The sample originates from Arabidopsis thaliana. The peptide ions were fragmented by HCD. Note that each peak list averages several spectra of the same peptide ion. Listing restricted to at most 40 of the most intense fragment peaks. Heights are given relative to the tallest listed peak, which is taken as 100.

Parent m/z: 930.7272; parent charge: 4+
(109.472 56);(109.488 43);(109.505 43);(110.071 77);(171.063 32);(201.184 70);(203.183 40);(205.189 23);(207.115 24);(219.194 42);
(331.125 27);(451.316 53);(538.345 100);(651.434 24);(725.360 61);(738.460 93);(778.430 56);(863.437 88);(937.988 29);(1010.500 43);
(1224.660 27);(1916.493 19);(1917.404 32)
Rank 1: [iTRAQ8plex]-GSEIGDFLTMHPAVNC[Carbamidomethyl]ISFTGGDTGISISK[iTRAQ8plex], weak, 60%
Fragment assignments: {"110.07": "Imm-H", "331.13": "internal-TGGD", "451.32": "y1", "538.35": "y2", "651.43": "y3", "738.46": "y4", "778.43": "y13-H2O²⁺", "863.44": "b6", "1010.50": "b7", "1224.66": "b9"}